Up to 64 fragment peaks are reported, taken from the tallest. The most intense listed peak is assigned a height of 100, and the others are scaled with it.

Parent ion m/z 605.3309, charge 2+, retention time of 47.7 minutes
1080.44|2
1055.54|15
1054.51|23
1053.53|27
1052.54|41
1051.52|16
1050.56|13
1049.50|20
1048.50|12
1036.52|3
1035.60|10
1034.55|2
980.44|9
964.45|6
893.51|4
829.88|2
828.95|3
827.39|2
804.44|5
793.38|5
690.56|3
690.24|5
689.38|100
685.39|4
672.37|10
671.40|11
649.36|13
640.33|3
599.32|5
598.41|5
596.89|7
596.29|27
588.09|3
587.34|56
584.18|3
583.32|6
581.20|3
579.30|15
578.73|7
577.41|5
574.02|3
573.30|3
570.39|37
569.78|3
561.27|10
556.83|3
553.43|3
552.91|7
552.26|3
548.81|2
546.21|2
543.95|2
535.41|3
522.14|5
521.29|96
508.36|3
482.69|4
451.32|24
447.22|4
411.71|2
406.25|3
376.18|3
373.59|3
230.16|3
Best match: [TMTpro]-TDQPFAAR, confident, 99%
PTMs: a TMTpro tag on the N-terminus
Mass error: -0.1 ppm
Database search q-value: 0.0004
Organism: Streptomyces formicae
Neutral mass: 1208.647 Da
Residues the ladder does not order: P4-F5
Peaks accounted for: b1+ 406.25 | y4-NH3+ 447.22 | b2+ 521.29 | b2+ M+1 522.14 | y5+ 561.27 | precursor-H2O++ 596.29 | b3+ 649.36 | y6-H2O+ 671.40 | y6+ 689.38 | y6+ M+1 690.24 | y7+ 804.44 | b5+ 893.51 | b6+ 964.45 | b7+ 1035.60 | b7+ M+1 1036.52

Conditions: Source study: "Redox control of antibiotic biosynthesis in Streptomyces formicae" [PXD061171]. Sample source (organism): Streptomyces formicae. Experimental condition: material: whole-cell biomass; medium: SFM agar; time: 5 days growth. The protein sample was treated with trypsin for digestion. For these measurements the instrument was Orbitrap Eclipse and fragmentation was done by CID. Fragment m/z values are accurate only to about 0.5.